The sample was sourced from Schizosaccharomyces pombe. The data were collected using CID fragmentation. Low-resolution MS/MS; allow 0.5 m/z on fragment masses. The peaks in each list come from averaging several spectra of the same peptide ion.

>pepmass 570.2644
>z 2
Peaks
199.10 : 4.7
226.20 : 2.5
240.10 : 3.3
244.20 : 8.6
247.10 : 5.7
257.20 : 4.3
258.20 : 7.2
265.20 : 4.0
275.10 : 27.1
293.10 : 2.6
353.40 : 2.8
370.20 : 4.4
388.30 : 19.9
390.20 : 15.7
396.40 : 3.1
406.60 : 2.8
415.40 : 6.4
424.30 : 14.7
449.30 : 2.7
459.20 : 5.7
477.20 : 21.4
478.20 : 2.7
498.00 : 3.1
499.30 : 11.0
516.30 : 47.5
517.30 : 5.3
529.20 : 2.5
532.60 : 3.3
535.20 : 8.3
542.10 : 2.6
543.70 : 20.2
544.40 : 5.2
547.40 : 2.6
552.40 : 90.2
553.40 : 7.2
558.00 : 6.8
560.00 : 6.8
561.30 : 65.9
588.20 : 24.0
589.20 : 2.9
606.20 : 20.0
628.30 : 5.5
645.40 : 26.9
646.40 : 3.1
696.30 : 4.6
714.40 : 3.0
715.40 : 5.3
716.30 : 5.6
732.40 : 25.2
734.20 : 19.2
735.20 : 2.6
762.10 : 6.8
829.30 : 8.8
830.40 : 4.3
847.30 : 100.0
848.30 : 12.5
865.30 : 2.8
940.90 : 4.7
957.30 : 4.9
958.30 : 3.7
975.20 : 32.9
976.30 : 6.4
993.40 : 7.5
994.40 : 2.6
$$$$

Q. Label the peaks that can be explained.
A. 388.30 is y3 +LQK; 516.30 is y4 +Q; 645.40 is y5 +E; 732.40 is y6 +S; 847.30 is y7 +D; 424.30 is y7++; 293.10 is b2 +EY; 865.30 is b7; 257.20 is y2-H2O; 258.20 is y2-NH3; 370.20 is y3-H2O; 499.30 is y4-NH3; 628.30 is y5-NH3; 714.40 is y6-H2O; 715.40 is y6-NH3; 829.30 is y7-H2O; 390.20 is b3-H2O; 477.20 is b4-H2O; 606.20 is b5-H2O; 734.20 is b6-H2O; 265.20 is a2; 275.10 is y2 or b2-H2O; 561.30 is prec-H2O++; 478.20 is b4-H2O iso1; 517.30 is y4 iso1; 646.40 is y5 iso1

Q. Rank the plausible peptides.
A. EYDSEQLQK (firm)

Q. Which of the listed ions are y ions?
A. y3, y4, y5, y6 and y7.